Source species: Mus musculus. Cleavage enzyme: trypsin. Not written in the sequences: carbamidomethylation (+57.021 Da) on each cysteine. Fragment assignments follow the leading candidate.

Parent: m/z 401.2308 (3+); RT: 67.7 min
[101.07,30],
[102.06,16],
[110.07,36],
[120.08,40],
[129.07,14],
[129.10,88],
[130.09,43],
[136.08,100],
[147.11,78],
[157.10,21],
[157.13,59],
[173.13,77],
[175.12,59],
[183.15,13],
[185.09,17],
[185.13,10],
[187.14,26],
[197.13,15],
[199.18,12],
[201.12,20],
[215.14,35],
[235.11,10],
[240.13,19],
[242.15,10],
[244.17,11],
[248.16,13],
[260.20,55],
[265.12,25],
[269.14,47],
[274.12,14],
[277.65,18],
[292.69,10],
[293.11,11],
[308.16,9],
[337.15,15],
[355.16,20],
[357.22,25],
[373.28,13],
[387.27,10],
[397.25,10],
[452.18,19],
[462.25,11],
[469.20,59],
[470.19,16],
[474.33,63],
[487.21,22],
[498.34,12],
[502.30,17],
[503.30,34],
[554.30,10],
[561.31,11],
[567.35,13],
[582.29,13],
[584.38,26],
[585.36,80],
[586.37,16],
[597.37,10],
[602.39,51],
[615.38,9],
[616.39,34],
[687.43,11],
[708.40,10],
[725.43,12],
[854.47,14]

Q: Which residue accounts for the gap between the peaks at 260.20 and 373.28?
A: Spacing 113.08 -> leucine or isoleucine (L/I), residue mass 113.08.

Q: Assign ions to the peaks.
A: 147.11: y1 +K, 260.20: y2 +L, 373.28: y3 +L, 187.14: y3²⁺, 474.33: y4 +T, 602.39: y5 +Q, 487.21: b4, 129.10: y1-H2O, 130.09: y1-NH3, 584.38: y5-H2O, 585.36: y5-NH3, 292.69: y5-H2O²⁺, 240.13: b2-H2O, 355.16: b3-H2O, 469.20: b4-H2O, 470.19: b4-NH3, 235.11: b4-H2O²⁺, 582.29: b5-H2O, 102.06: a1, 101.07: Imm-Q

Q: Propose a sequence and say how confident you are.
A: {"EKDNIQTLLK": "almost certain"}

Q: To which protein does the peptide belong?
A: Ankycorbin (Rai14, Q9EP71), residues 833 to 842.